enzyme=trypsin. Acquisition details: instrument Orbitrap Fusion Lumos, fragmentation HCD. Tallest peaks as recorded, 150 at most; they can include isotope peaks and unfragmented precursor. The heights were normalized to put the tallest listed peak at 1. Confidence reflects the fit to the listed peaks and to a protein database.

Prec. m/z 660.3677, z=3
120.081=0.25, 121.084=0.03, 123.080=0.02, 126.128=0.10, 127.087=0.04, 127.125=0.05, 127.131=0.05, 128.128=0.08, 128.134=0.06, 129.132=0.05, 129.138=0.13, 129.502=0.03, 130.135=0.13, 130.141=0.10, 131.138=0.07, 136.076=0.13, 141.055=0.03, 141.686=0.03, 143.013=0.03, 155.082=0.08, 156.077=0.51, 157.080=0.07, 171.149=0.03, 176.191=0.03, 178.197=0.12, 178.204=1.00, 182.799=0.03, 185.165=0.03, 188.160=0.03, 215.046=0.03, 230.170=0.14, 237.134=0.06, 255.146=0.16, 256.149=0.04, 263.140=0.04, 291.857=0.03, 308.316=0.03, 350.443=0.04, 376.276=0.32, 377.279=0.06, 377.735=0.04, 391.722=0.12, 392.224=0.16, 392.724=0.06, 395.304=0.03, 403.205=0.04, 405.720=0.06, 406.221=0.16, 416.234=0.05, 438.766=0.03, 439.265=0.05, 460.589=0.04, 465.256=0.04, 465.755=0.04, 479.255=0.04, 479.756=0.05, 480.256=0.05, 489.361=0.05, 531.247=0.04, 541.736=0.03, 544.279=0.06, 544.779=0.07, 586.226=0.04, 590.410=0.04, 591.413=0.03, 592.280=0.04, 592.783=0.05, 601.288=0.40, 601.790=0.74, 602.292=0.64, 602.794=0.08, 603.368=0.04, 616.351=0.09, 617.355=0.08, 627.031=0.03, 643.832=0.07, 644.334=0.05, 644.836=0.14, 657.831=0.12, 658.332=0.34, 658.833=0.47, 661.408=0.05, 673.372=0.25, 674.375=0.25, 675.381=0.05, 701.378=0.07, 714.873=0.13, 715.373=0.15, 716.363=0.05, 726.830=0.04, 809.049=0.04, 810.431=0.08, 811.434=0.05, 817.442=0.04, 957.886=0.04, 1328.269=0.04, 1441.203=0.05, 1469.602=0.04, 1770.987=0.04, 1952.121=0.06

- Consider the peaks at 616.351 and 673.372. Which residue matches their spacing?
  Observed 57.021, residue mass 57.021, matched to glycine (G).

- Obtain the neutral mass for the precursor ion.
  That works out to 1978.081 Da: (m/z − 1.00728) × 3.

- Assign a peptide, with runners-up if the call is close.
  1) (tmt)-GELSGHFEDLLLAIVH	secure

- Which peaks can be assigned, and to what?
  120.081: immonium F; 121.084: immonium F M+1; 126.128: reporter; 127.125: reporter; 127.131: reporter; 128.128: reporter; 128.134: reporter; 129.132: reporter; 129.138: reporter; 130.135: reporter; 130.141: reporter; 131.138: reporter; 156.077: y1; 157.080: y1 M+1; 230.170: intact tag; 237.134: y2-H2O; 255.146: y2; 256.149: y2 M+1; 405.720: b6^2; 416.234: b2; 439.265: y4; 479.255: b7^2; 479.756: b7^2 M+1; 480.256: b7^2 M+2; 592.280: b9-H2O^2; 592.783: b9-H2O^2 M+1; 601.288: b9^2; 616.351: b4; 657.831: b10^2; 673.372: b5; 810.431: b6; 811.434: b6 M+1

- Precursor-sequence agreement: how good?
  Referenced to the computed m/z of 660.3648, the error is +4.3 ppm.